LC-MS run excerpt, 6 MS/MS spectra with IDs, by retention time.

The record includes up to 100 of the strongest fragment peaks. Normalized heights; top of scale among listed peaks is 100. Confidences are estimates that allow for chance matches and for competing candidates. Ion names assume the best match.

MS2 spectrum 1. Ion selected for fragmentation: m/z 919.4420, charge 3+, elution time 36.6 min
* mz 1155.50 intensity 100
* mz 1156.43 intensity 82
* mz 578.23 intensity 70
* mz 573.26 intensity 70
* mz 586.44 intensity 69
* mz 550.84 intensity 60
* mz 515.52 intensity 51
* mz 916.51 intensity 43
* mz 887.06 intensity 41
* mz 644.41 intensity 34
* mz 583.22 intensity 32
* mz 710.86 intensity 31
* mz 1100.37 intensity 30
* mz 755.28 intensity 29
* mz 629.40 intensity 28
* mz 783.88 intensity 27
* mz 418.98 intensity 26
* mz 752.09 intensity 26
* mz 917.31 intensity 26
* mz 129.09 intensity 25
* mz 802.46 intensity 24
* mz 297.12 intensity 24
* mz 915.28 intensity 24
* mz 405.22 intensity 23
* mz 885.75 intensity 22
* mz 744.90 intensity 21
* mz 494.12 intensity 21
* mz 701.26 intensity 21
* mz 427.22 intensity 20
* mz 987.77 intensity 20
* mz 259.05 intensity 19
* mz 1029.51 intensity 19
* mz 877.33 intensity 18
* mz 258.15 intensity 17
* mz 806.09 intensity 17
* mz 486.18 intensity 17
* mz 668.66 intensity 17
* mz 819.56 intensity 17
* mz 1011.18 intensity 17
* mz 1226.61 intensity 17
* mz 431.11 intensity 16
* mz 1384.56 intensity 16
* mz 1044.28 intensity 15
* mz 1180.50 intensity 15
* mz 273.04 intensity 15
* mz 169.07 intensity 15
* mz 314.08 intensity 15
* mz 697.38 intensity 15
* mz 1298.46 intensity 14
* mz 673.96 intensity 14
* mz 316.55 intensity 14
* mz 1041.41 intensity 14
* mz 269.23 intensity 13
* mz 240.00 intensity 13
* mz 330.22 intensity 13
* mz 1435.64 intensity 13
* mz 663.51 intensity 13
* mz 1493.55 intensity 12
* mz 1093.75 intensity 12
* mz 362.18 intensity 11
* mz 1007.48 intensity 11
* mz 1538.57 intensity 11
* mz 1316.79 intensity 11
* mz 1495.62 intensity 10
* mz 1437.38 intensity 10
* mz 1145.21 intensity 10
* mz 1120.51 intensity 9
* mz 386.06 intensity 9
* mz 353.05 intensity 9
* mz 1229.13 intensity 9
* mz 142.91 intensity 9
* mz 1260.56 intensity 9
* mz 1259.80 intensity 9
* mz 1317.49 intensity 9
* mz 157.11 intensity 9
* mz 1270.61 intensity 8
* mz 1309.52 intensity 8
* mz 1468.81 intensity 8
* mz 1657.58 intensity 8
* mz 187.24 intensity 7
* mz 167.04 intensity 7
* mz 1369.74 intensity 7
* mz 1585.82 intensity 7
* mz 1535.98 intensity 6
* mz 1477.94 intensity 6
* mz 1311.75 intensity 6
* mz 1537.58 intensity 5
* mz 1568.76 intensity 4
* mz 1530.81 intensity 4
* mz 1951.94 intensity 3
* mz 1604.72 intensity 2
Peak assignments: y3 = 405.22 | y5 = 573.26 | y6 = 644.41 | y8 = 802.46 | y10 = 916.51 | y13 = 1155.50 | y13++ = 578.23 | y14 = 1226.61 | y16 = 1384.56 | y19 = 1585.82 | b4 = 418.98 | b12 = 1029.51 | b12++ = 515.52 | b13 = 1100.37 | b13++ = 550.84 | b14++ = 586.44 | b19 = 1530.81 | b22++ = 885.75 | y1-H2O = 129.09 | y2-H2O = 258.15 | y7-H2O = 697.38 | y12-NH3 = 1041.41 | y19-NH3 = 1568.76 | y24-NH3 = 1951.94 | b2-H2O = 167.04 | a2 = 157.11 | y2-NH3 or b5++ = 259.05 | y13 iso1 = 1156.43
Candidate sequences:
#1 LASM[Oxidation]PSGGAVAAAASGGSAAPAAGGSAAPAEEK (90%)
Precursor error: -1.5 ppm; Explained intensity: 49%; Taxon: Xenopus laevis; Neutral mass: 2755.304 Da; Order not shown by the fragments: L1-M4, P5-A12, S15-G17, S18-A19, P21-A22, S26-A27, P29-A30, E31-K33

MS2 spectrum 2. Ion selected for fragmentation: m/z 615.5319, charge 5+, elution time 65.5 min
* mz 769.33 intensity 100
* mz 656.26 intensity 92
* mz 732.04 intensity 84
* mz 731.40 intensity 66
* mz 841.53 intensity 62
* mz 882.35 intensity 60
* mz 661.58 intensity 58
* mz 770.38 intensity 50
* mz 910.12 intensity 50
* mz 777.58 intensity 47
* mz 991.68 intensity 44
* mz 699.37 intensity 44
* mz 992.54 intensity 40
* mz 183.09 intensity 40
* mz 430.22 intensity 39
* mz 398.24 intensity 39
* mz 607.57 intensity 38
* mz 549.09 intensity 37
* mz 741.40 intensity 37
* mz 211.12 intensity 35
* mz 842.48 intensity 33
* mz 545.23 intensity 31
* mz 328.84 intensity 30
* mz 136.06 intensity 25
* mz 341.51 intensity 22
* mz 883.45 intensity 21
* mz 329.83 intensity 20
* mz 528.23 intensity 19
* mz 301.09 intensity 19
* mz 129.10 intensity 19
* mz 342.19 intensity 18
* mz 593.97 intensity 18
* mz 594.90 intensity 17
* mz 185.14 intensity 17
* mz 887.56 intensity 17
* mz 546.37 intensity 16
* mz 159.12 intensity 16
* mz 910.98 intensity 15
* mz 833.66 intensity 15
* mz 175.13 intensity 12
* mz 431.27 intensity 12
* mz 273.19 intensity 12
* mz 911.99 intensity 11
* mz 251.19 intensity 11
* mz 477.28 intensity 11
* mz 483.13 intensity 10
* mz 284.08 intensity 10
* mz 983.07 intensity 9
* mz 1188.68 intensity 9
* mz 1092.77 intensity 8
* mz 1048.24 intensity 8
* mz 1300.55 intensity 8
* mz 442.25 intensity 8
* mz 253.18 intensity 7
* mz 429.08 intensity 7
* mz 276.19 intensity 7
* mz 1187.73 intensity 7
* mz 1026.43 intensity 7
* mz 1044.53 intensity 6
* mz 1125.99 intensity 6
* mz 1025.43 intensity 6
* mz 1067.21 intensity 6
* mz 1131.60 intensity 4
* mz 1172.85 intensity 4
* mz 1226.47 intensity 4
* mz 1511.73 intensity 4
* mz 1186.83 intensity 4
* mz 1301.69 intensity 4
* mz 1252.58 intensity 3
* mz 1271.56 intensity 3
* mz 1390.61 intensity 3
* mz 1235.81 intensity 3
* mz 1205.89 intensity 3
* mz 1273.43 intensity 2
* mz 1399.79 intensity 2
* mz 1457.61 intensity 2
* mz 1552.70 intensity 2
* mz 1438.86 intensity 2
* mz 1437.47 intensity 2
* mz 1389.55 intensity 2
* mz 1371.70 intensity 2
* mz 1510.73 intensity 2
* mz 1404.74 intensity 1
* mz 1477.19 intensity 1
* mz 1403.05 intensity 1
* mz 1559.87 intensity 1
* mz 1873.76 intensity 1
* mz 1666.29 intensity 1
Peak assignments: y1 = 175.13 | y4 = 430.22 | y5 = 545.23 | y5++ = 273.19 | y6++ = 341.51 | y7++ = 398.24 | y14++ = 777.58 | y15++ = 841.53 | y17++ = 991.68 | y17+++ = 661.58 | y18++ = 1048.24 | y18+++ = 699.37 | y19+++ = 731.40 | y22++ = 1273.43 | b4 = 528.23 | b5 = 656.26 | b6 = 769.33 | b9 = 1092.77 | b2-NH3 = 253.18 | b20-H2O++ = 1187.73 | b5++ or y3 = 328.84 | b7 or b22+++ = 882.35 | y16++ or y8 = 910.12 | Y immonium = 136.06 | y4 iso1 = 431.27 | b6 iso1 = 770.38
Candidate sequences:
#1 LREEQLLPIYHQVAVRFADLHDTPGR (99%)
Precursor error: -0.9 ppm; Explained intensity: 55%; Taxon: Xenopus laevis; Neutral mass: 3072.623 Da; Order not shown by the fragments: L1-E4, Y10-H11, V13-D19, T23-G25

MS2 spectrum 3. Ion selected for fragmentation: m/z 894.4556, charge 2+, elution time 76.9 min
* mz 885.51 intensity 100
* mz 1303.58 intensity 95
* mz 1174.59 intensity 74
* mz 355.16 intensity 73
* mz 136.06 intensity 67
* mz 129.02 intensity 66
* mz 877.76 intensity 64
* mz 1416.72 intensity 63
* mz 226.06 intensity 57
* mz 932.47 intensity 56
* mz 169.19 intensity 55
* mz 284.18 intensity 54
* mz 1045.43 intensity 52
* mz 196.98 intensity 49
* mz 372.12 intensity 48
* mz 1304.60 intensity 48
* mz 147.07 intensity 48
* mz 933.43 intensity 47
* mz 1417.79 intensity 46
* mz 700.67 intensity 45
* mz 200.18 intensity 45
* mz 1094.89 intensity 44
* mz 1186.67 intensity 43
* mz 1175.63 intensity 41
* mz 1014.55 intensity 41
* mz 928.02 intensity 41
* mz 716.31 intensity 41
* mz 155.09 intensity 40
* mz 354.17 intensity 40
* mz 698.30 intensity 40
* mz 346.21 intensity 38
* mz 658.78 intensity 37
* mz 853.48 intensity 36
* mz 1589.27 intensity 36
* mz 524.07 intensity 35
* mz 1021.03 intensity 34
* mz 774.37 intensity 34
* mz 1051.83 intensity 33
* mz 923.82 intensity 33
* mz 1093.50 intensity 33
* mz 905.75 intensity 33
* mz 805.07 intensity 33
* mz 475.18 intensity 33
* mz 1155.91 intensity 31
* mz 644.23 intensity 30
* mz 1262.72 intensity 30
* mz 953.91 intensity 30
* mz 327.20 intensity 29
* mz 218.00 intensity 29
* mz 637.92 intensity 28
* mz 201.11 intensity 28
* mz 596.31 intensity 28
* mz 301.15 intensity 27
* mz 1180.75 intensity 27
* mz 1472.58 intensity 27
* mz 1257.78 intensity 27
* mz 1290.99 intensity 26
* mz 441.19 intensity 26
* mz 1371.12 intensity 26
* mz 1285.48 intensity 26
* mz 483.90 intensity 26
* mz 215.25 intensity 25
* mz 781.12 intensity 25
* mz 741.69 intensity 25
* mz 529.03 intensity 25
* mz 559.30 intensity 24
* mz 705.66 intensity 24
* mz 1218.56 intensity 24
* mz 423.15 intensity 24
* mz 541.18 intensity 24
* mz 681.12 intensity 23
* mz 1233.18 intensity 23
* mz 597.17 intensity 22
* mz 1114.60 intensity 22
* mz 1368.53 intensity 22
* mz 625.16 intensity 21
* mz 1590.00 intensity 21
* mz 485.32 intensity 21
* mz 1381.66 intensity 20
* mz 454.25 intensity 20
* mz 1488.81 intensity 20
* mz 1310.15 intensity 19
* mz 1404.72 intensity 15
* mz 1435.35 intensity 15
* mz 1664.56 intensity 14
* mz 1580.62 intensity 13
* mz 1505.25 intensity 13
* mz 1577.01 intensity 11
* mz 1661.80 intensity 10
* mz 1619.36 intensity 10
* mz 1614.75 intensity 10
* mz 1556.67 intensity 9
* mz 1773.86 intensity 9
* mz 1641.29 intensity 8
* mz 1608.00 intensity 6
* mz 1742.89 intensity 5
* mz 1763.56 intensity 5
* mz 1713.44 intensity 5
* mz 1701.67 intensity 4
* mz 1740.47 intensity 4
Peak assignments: y1 = 147.07 | y2 = 218.00 | y3 = 346.21 | y4 = 475.18 | y6 = 716.31 | y8 = 932.47 | y9 = 1045.43 | y10 = 1174.59 | y11 = 1303.58 | y12 = 1416.72 | b2 = 200.18 | b3 = 301.15 | b4 = 372.12 | b5 = 485.32 | y1-H2O = 129.02 | b3-NH3 = 284.18 | b4-H2O = 354.17 | b4-NH3 = 355.16 | b6-H2O = 596.31 | parent-H2O++ = 885.51 | y10 iso1 = 1175.63 | y11 iso1 = 1304.60 | y12 iso1 = 1417.79
Candidate sequences:
#1 QATALEELSEQLEQAK (99%)
Precursor error: +1.0 ppm; Explained intensity: 36%; Taxon: Xenopus laevis; Neutral mass: 1786.897 Da; Order not shown by the fragments: Q1-A2, S9-E10, Q11-L12

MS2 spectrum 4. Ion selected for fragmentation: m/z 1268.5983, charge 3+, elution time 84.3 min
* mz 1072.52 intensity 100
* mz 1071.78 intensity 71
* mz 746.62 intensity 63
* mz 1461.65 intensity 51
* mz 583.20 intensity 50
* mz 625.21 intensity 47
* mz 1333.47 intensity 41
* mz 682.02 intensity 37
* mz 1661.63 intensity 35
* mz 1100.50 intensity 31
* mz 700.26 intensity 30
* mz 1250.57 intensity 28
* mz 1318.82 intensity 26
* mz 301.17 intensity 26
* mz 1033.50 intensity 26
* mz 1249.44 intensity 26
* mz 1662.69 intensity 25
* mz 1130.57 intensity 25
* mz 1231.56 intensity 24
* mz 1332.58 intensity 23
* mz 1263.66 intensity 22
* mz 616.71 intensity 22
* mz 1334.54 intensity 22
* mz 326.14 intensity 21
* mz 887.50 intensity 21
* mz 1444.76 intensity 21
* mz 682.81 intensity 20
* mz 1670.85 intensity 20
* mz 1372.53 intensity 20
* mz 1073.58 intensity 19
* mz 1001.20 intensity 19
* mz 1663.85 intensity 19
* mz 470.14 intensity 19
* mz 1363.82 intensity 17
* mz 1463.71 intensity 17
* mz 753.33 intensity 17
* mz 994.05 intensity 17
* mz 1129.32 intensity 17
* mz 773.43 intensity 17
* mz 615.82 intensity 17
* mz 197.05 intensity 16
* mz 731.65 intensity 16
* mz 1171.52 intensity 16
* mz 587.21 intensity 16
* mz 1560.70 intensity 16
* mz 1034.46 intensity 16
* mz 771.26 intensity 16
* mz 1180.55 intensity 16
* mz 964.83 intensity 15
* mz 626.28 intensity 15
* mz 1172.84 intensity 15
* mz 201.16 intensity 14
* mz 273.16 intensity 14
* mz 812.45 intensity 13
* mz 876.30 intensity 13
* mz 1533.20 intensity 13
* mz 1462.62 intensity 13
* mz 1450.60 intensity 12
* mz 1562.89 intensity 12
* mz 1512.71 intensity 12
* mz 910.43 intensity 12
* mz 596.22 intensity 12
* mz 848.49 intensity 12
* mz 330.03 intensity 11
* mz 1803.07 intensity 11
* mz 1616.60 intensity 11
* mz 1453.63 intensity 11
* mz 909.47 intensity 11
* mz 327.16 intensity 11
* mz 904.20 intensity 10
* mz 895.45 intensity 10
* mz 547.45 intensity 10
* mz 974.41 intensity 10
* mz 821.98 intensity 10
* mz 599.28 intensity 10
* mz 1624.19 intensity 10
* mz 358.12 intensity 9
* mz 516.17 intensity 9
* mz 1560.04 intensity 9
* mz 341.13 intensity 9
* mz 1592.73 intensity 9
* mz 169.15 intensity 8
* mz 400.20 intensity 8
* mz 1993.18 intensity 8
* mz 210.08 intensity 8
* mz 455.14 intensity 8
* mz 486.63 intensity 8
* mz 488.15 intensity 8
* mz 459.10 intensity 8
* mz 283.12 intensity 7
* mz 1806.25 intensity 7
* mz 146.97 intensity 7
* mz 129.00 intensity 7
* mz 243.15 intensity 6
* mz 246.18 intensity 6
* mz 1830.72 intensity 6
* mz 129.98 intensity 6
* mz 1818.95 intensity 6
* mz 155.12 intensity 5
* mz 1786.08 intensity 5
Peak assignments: y1 = 146.97 | y4 = 470.14 | y5 = 599.28 | y6 = 700.26 | y7 = 771.26 | y10 = 1130.57 | y11 = 1231.56 | y12 = 1332.58 | y13 = 1461.65 | y14 = 1560.70 | y16++ = 909.47 | y17++ = 974.41 | y19++ = 1071.78 | y24+++ = 895.45 | y28++ = 1560.04 | y29++ = 1624.19 | b2 = 301.17 | b3 = 358.12 | b9 = 1033.50 | b11 = 1249.44 | b11++ = 625.21 | b12++ = 682.02 | b13++ = 746.62 | b15 = 1661.63 | b18++ = 994.05 | y1-H2O = 129.00 | y7-H2O = 753.33 | b2-H2O = 283.12 | a2 = 273.16 | a13 = 1463.71 | y3 or b3-NH3 = 341.13 | b9 iso1 = 1034.46 | y13 iso1 = 1462.62 | b15 iso1 = 1662.69
Candidate sequences:
#1 NWGSIKEAFSEIEAVPVEEQVETTETEATEEHGK (99%)
Precursor error: +0.9 ppm; Explained intensity: 42%; Neutral mass: 3802.773 Da; Order not shown by the fragments: N1-W2, S4-I5, E7-F9, A14-V15, P16-V17, E19-Q20, E25-E27, E31-G33

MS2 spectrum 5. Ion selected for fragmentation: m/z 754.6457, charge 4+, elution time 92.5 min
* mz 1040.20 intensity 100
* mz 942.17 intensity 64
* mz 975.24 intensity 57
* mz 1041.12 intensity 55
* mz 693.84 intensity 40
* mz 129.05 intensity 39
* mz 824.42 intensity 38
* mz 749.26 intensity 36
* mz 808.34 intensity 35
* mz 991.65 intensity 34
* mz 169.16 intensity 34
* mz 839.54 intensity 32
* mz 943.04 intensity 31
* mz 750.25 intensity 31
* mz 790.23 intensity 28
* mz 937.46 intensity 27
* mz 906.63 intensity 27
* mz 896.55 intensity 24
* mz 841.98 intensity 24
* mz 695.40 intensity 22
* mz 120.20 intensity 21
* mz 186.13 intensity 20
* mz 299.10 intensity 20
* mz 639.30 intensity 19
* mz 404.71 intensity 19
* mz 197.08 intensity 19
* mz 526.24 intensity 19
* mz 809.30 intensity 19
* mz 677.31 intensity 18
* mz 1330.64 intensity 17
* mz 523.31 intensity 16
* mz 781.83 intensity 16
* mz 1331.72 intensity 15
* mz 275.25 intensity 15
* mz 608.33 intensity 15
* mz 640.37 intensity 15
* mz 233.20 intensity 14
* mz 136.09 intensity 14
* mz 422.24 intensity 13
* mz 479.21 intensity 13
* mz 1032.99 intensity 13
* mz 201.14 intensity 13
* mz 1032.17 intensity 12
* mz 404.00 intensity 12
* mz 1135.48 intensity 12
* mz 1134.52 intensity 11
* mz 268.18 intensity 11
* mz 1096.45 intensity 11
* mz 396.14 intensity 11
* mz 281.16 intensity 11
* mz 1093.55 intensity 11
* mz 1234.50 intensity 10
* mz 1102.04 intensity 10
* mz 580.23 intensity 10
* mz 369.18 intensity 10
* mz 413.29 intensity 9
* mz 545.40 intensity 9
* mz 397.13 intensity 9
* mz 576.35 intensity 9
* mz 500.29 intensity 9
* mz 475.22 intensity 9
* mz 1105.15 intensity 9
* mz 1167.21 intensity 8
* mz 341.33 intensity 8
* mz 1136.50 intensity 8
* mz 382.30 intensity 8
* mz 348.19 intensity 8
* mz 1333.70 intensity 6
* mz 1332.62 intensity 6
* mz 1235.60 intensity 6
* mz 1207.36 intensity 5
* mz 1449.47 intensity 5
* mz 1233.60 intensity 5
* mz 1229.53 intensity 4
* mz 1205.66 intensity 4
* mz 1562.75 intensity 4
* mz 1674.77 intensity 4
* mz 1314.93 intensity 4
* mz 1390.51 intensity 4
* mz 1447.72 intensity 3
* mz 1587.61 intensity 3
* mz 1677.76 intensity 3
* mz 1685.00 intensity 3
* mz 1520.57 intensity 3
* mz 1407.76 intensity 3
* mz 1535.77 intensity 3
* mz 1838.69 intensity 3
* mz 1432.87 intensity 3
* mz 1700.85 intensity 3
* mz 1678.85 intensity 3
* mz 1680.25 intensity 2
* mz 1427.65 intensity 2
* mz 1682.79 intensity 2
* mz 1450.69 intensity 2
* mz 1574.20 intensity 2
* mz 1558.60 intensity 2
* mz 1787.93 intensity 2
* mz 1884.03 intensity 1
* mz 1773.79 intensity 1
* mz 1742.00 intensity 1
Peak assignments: y2 = 275.25 | y3 = 422.24 | y4 = 523.31 | y6 = 749.26 | y9++ = 576.35 | y13 = 1535.77 | y14 = 1682.79 | y14++ = 841.98 | y16++ = 942.17 | y17++ = 991.65 | y18++ = 1040.20 | y18+++ = 693.84 | y19++ = 1096.45 | b2 = 186.13 | b3 = 299.10 | b4 = 396.14 | b8 = 824.42 | b9 = 937.46 | b13 = 1333.70 | y1-H2O = 129.05 | b3-H2O = 281.16 | b6-NH3 = 580.23 | y15++ or y24+++ = 906.63 | b21++ or y9-NH3 = 1134.52
Candidate sequences:
#1 GKIPNSINIPVAEFEAALRMDPETFQK (99%)
Precursor error: +0.1 ppm; Explained intensity: 39%; Neutral mass: 3014.554 Da; Order not shown by the fragments: G1-K2, N5-N8, A12-E13, E15-L18, R19-D21, P22-E23, Q26-K27

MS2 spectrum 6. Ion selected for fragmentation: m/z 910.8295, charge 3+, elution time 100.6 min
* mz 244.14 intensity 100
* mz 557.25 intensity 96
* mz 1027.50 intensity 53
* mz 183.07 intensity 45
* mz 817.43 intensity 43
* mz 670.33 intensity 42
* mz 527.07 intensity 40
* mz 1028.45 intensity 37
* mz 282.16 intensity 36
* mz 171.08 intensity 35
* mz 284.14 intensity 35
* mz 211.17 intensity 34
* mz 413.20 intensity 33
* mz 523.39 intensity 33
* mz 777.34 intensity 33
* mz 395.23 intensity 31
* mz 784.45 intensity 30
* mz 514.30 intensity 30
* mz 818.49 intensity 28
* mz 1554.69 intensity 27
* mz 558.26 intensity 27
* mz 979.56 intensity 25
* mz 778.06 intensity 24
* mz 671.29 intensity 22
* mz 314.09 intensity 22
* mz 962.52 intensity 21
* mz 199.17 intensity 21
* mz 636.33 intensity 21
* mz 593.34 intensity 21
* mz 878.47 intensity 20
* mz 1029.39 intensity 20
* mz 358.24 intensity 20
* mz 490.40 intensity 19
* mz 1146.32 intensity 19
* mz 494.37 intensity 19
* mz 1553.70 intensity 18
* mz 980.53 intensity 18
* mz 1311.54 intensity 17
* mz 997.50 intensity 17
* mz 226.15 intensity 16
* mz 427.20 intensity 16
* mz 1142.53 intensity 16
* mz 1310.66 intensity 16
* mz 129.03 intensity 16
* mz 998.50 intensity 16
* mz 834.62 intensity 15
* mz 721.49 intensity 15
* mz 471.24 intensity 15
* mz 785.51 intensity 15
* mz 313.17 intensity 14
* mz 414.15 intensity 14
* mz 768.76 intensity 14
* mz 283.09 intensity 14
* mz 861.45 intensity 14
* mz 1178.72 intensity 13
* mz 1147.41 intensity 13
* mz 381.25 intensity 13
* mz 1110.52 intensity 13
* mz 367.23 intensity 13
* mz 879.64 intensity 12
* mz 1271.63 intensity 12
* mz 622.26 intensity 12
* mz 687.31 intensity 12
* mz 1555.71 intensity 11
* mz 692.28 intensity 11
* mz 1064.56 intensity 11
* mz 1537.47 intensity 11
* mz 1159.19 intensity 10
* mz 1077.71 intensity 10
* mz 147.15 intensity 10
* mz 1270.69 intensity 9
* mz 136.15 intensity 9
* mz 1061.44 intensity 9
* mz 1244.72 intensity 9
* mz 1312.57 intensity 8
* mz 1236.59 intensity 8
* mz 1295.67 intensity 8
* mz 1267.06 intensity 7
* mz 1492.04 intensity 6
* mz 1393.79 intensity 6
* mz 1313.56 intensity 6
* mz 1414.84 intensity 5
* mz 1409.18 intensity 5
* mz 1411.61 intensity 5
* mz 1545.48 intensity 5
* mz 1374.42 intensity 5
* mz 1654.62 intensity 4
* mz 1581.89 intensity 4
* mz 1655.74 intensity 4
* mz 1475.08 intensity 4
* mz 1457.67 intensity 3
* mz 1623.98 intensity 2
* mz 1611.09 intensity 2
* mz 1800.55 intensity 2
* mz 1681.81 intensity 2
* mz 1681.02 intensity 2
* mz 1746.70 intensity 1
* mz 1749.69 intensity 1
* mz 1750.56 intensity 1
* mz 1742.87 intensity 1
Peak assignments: y1 = 147.15 | y2 = 244.14 | y5 = 557.25 | y6 = 670.33 | y7 = 817.43 | y9 = 1027.50 | y9++ = 514.30 | y11 = 1270.69 | y14 = 1553.70 | y14++ = 777.34 | y23++ = 1267.06 | b2 = 199.17 | b6 = 593.34 | b7 = 721.49 | b8 = 834.62 | y1-H2O = 129.03 | y2-H2O = 226.15 | a2 = 171.08 | a4 = 381.25 | y5 iso1 = 558.26 | y6 iso1 = 671.29 | y7 iso1 = 818.49 | y9 iso1 = 1028.45
Candidate sequences:
#1 VVPIAIQLNQTPGEENPIFLPTDPK (99%)
Precursor error: +1.0 ppm; Explained intensity: 40%; Neutral mass: 2729.467 Da; Order not shown by the fragments: P3-I6, N9-T11, P12-E14, E15-N16, P17-I18, P21-D23

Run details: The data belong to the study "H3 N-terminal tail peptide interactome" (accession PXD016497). Sample source (organism): Xenopus laevis. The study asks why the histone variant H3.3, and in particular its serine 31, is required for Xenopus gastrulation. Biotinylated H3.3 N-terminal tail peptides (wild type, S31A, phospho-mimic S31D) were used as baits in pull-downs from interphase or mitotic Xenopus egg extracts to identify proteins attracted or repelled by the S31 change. Streptavidin beads carrying biotinylated H3.3 tail peptides incubated with interphase or mitotic egg extracts, washed, on-bead trypsin/LysC digestion, C18 StageTip desalting; RSLCnano nanoLC coupled to an Orbitrap Fusion Tribrid; Sequest HF search (Proteome Discoverer). Sample conditions: material: egg extract; extract: biotinylated H3.3 N-terminal tail peptide pull-down, streptavidin beads. The enzyme used for digestion was trypsin. Fragmentation by HCD. Fragment m/z values are accurate only to about 0.5.